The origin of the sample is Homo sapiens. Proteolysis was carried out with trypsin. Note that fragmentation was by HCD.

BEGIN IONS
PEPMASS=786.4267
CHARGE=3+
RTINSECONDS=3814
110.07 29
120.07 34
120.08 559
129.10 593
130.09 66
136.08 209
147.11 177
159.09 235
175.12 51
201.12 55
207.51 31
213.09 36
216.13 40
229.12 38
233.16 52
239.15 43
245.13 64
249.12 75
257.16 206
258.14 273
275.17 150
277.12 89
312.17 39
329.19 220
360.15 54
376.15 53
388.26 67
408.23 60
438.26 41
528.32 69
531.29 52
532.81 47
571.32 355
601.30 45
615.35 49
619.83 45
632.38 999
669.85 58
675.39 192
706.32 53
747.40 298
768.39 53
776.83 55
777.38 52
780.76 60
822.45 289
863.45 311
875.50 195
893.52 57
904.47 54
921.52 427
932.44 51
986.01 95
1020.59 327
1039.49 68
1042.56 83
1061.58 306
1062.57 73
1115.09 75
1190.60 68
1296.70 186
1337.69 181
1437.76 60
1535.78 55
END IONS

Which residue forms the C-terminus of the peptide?
It is lysine (K).

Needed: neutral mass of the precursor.
The calculation (m/z − 1.00728) × 3 returns 2356.258 Da.

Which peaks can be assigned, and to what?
[(147.11, "y1"), (275.17, "y2"), (388.26, "y3"), (632.38, "y5"), (747.40, "y6"), (875.50, "y7"), (438.26, "y7++"), (1061.58, "y8"), (531.29, "y8++"), (1190.60, "y9"), (1337.69, "y10"), (1115.09, "y18++"), (216.13, "b2"), (528.32, "b5"), (675.39, "b6"), (822.45, "b7"), (921.52, "b8"), (1020.59, "b9"), (1296.70, "b11"), (863.45, "b14++"), (129.10, "y1-H2O"), (130.09, "y1-NH3"), (257.16, "y2-H2O"), (258.14, "y2-NH3"), (615.35, "y5-NH3"), (1062.57, "y17-H2O++"), (329.19, "b6-H2O++"), (893.52, "a8"), (780.76, "parent-NH3+++"), (213.09, "int DP"), (245.13, "int PF"), (249.12, "int FE-CO"), (277.12, "int FE"), (408.23, "int LFF"), (120.08, "immonium F"), (159.09, "immonium W")]

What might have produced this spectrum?
KSAQLFFVVFEWKDPFIQK (high, 99%)

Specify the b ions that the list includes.
b2, b5, b6, b7, b8, b9, b11 and b14.

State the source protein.
Proton-activated chloride channel (PACC1, Q9H813), residues 276 to 294.